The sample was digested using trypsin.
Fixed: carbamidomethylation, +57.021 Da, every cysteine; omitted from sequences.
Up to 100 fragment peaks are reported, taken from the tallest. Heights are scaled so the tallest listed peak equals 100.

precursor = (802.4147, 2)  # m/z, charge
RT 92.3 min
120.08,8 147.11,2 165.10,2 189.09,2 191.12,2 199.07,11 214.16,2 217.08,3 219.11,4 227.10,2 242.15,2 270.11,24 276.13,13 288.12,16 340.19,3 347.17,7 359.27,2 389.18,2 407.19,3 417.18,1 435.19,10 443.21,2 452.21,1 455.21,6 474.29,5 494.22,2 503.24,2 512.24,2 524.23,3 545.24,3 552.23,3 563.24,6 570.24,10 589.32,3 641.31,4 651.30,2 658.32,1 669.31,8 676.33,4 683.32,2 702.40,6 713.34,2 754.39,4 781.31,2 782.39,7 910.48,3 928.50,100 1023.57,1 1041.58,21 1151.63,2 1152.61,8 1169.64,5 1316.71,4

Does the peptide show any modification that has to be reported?
No modification to report.

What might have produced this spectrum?
DTAFQIPELDDVLK, probability 0.99

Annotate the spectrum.
Imm-F at 120.08, y1 at 147.11, a2 at 189.09, AF-CO internal at 191.12, b2-H2O at 199.07, QI-CO internal at 214.16, b2 at 217.08, AF internal at 219.11, PE internal at 227.10, QI internal at 242.15, b3-H2O at 270.11, FQ internal at 276.13, b3 at 288.12, IPE internal at 340.19, AFQ internal at 347.17, y3 at 359.27, a4 at 407.19, b4-H2O at 417.18, b4 at 435.19, LDDV internal at 443.21, PELD internal at 455.21, y4 at 474.29, b5-H2O at 545.24, b5 at 563.24, PELDD internal at 570.24, y5 at 589.32, b6-H2O at 658.32, PELDDV internal at 669.31, b6 at 676.33, y6 at 702.40, y8 at 928.50, y9-H2O at 1023.57, y9 at 1041.58, y10-H2O at 1151.63, y10-NH3 at 1152.61, y10 at 1169.64, y11 at 1316.71

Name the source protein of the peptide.
Carrier domain-containing protein (SMACR_07745, A0A8S8ZP87), residues 1583 to 1596.

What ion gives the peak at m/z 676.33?
At m/z 676.33 the ion is b6, which denotes the first 6 residues (DTAFQI), charge 1+.

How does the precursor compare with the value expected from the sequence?
Theoretical m/z 802.4143; mass error +0.5 ppm.

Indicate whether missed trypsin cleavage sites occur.
No missed sites.